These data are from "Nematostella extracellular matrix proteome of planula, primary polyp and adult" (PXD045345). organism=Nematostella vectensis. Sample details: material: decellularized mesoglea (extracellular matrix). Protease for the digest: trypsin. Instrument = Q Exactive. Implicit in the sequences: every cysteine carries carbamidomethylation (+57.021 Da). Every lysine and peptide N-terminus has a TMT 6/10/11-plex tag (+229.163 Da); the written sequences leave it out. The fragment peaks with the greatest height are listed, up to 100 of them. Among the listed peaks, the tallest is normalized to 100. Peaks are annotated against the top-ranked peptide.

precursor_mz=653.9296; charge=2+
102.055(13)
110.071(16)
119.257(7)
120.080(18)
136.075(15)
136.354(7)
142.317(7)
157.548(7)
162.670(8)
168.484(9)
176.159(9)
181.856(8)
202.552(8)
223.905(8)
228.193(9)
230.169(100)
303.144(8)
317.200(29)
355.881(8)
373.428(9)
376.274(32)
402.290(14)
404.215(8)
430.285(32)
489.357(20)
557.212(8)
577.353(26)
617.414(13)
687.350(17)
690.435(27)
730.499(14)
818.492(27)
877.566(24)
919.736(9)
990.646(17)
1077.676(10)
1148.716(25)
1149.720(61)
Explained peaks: y1 +K at 376.274; y2 +L at 489.357; y3 +Q at 617.414; y4 +L at 730.499; y5 +F at 877.566; y6 +I at 990.646; b1 +S at 317.200; b2 +I at 430.285; b3 +F at 577.353; b4 +L at 690.435; b5 +Q at 818.492; a2 at 402.290; imm. F at 120.080; intact tag at 230.169
Peptide matches:
  SIFLQLK [0.99]
Mods: only the fixed ones
Molecular formula: C57[13C]8H109N11[15N]2O14
Theoretical neutral mass: 1305.8426 Da
Species: Nematostella vectensis
Measured neutral mass: 1305.845 Da
Order not shown by the fragments: none